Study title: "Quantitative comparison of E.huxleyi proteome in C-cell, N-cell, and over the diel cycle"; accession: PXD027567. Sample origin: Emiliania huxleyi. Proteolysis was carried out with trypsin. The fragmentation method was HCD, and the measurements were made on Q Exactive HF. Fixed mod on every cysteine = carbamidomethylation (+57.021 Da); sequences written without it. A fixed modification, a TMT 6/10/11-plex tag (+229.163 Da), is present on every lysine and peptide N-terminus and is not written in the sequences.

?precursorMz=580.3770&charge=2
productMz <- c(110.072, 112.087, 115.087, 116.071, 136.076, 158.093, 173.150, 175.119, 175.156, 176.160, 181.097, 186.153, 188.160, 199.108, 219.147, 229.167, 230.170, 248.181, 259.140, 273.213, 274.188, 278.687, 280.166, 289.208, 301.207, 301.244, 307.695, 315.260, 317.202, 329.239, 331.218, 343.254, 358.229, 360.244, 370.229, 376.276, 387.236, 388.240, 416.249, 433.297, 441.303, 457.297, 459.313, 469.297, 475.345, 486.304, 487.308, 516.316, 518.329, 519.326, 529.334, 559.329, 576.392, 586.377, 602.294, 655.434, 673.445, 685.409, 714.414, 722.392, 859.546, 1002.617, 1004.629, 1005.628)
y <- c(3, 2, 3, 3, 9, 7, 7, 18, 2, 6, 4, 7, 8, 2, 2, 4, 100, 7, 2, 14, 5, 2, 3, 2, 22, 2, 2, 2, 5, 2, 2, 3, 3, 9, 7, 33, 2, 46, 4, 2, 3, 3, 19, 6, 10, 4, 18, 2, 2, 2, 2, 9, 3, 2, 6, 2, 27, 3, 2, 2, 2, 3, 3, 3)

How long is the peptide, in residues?
7 residues.

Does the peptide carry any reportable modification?
No reportable modification.

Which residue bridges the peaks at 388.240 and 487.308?
A gap of 99.068 fits valine (V), residue mass 99.068.

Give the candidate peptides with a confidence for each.
ASVPTVK
Posterior probability: 99%

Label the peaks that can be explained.
int. PT-18 181.10
int. PT 199.11
cleaved tag 230.17
a1 273.21
b1 301.21
a2 360.24
b2-18 370.23
y1 376.28
b2 388.24
a3 459.31
b3-18 469.30
y2 475.35
b3 487.31
y3 576.39
y4-18 655.43
y4 673.45
b5 685.41
y6 859.55

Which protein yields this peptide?
Phosphoglycerate kinase (PGK_1, R1FZ52), residues 78 to 84 (shared; other genes: 1).

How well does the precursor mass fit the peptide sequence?
Theory gives m/z 580.3762; the error is then +1.4 ppm.